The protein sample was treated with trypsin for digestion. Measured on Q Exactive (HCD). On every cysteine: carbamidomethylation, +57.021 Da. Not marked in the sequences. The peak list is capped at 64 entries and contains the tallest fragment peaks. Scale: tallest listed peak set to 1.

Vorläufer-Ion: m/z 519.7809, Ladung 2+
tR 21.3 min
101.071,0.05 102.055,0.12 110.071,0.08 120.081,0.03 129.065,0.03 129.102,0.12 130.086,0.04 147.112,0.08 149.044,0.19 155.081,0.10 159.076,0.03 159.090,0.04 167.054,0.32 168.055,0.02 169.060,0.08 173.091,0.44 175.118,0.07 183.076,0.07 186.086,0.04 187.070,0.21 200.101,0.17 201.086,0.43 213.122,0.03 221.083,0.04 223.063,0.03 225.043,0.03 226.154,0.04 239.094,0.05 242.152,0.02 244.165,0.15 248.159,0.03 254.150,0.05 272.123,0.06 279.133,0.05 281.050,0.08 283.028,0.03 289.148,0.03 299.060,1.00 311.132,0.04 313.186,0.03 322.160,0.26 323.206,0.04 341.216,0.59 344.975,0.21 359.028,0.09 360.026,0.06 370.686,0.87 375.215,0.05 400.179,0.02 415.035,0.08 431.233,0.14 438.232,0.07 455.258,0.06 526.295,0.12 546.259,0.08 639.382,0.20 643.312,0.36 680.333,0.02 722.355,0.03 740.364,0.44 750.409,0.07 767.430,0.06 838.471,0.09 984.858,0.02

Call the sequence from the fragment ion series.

Given a precursor m/z of 519.7809 and a charge of 2+, the neutral mass equals 1037.547 Da.

The y-ion series, read from the C-terminus, with a start of 19.018 (water plus a proton):
y1 147.112: +128.094 = K
y2 244.165: +97.053 = P
y3 341.216: +97.051 = P
y4 455.258: +114.042 = N
y5 526.295: +71.037 = A
y6 639.382: +113.087 = L/I
y7 767.430: +128.048 = Q
y8 838.471: +71.041 = A
From the last y ion to the intact peptide (MH+): 200.08 = a gap (could be A + E, in either order)

b ladder, read from the N-terminal end, beginning with a proton (1.007):
b2 201.086: +200.079 = a gap (could be A + E, in either order)
b3 272.123: +71.037 = A
b4 400.179: +128.056 = Q

Putting the steps together: (200.079 Da)AQLANPPK. This is not a full sequence. Leu and Ile weigh the same, so both are written L.

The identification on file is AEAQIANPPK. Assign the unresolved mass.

200.079 Da is AE, whose residues add up to 200.080.
Total: 1037.551 Da calculated, 1037.547 Da from the precursor.

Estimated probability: 99%
Fragment assignments:
- 147.112: y1
- 244.165: y2
- 341.216: y3
- 455.258: y4
- 526.295: y5
- 639.382: y6
- 767.430: y7
- 838.471: y8
- 201.086: b2
- 272.123: b3
- 400.179: b4
- 129.102: y1-H2O
- 130.086: y1-NH3
- 226.154: y2-H2O
- 323.206: y3-H2O
- 438.232: y4-NH3
- 750.409: y7-NH3
- 183.076: b2-H2O
- 680.333: b7-H2O
- 173.091: a2
- 313.186: internal AQI
- 101.071: imm. Q
- 102.055: imm. E